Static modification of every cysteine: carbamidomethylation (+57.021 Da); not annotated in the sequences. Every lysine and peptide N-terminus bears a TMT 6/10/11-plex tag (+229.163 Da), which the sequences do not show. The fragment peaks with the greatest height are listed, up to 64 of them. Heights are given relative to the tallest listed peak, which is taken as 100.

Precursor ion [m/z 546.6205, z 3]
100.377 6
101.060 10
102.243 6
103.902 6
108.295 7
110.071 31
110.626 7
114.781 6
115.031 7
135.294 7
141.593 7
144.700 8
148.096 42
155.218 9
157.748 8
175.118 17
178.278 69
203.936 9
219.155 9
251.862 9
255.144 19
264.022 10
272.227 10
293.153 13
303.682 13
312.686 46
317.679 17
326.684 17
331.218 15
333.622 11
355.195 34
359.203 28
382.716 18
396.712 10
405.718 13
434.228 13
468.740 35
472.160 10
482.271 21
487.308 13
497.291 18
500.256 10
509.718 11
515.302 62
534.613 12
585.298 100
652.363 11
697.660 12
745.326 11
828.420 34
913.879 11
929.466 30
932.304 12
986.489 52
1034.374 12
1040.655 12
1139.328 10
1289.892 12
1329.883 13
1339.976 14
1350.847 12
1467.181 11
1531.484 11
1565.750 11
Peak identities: y1 (175.118) | y3 (359.203) | y5 (585.298) | y5(2+) (293.153) | y8 (828.420) | y9 (929.466) | y10 (986.489) | b1 (331.218) | b3 (515.302) | b4 (652.363) | b4(2+) (326.684) | b5(2+) (355.195) | b6(2+) (405.718) | b7(2+) (434.228) | y2-NH3 (255.144) | b3-H2O (497.291) | b4-H2O(2+) (317.679) | b6-H2O(2+) (396.712) | b8-H2O(2+) (468.740) | a3 (487.308) | imm(H) (110.071)
Suggested sequence: TPSHGTGSVPESPR
Probability: 0.99
Alternative assignments: none
Molecular formula: C66[13C]4H113N20[15N]O24
Theoretical neutral mass: 1636.8372 Da
Error: +1.5 ppm
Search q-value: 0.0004
Measured neutral mass: 1636.840 Da
Order not shown by the fragments: P2-S3, S8-V9, P10-E11, S12-P13

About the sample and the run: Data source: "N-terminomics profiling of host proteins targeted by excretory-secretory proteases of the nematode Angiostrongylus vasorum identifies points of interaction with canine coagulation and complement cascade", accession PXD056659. Organisms in this study: Canis lupus familiaris and Angiostrongylus vasorum. Conditions of this sample: material: plasma (citrate); health: healthy; tmt channels: Angiostrongylus vasorum ESP-treated and PBS control, 5 dogs each; extract: post-polymer N-terminal peptides (TAILS). Enzyme: trypsin. Spectra from Orbitrap Fusion Lumos, fragmentation method HCD.